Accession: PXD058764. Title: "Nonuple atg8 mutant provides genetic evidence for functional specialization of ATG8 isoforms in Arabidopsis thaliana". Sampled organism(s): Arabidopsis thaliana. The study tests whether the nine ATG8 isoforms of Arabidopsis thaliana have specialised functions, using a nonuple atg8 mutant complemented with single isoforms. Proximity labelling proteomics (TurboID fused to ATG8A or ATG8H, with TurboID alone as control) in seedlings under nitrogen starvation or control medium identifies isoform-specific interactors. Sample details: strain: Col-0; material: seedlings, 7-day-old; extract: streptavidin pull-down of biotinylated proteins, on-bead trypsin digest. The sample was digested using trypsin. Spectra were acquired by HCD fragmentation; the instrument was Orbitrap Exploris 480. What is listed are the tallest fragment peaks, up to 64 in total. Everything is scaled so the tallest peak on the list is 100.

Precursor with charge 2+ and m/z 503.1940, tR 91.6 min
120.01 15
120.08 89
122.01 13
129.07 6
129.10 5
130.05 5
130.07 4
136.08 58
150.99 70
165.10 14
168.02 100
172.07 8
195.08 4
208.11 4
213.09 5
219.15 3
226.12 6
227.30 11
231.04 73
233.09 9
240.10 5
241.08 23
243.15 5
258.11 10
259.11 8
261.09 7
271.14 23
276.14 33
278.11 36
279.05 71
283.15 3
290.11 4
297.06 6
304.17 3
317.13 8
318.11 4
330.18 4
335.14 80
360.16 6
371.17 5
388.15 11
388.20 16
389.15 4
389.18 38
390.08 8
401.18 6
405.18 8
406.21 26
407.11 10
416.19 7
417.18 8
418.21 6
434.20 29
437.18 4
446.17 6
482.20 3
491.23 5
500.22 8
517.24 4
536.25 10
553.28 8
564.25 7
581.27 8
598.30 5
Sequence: YNGVFQEC[Methylthio], probability 99%
Modifications: methylthio (MMTS) blocking on C8; Formula: C43H60N10O14S2; Error: +0.3 ppm; Explained intensity: 60%; Cleavages seen: 6 of 7; Protein match: Albumin (ALB, P02769); Species: Bos taurus; Termini: one end was not made by the enzyme
Marked peaks:
120.01 15 n/a
120.08 89 immonium F
122.01 13 n/a
129.07 6 n/a
129.10 5 n/a
130.05 5 n/a
130.07 4 n/a
136.08 58 immonium Y
150.99 70 n/a
165.10 14 n/a
168.02 100 y(1)
172.07 8 internal-NG
195.08 4 n/a
208.11 4 n/a
213.09 5 n/a
219.15 3 n/a
226.12 6 n/a
227.30 11 n/a
231.04 73 n/a
233.09 9 n/a
240.10 5 internal-QE-H2O
241.08 23 n/a
243.15 5 n/a
258.11 10 internal-QE
259.11 8 n/a
261.09 7 b(2)-NH3
271.14 23 internal-NGV
276.14 33 internal-FQ
278.11 36 b(2)
279.05 71 y(2)-H2O
283.15 3 n/a
290.11 4 n/a
297.06 6 y(2)
304.17 3 internal-GVF
317.13 8 b(3)-H2O
318.11 4 b(3)-NH3
330.18 4 n/a
335.14 80 b(3)
360.16 6 n/a
371.17 5 n/a
388.15 11 n/a
388.20 16 n/a
389.15 4 n/a
389.18 38 n/a
390.08 8 n/a
401.18 6 n/a
405.18 8 internal-FQE
406.21 26 a(4)
407.11 10 y(3)-H2O
416.19 7 b(4)-H2O
417.18 8 b(4)-NH3
418.21 6 internal-NGVF
434.20 29 b(4)
437.18 4 n/a
446.17 6 n/a
482.20 3 n/a
491.23 5 n/a
500.22 8 n/a
517.24 4 n/a
536.25 10 n/a
553.28 8 a(5)
564.25 7 b(5)-NH3
581.27 8 b(5)
598.30 5 n/a